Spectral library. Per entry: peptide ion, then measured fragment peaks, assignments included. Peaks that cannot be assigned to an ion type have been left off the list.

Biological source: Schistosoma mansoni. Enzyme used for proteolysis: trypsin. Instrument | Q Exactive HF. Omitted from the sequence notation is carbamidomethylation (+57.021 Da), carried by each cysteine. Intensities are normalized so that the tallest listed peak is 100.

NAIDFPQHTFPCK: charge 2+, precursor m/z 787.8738
110.071	21	immonium H
120.081	26	immonium F
129.102	36	y1-H2O
130.086	13	y1-NH3
147.113	15	y1
158.092	58	a2
186.087	74	b2
299.171	29	b3
404.196	62	y3
414.199	20	b4
551.260	20	y4
1014.481	100	y8
1161.548	33	y9
1276.569	39	y10
Reliability: near certain, 99%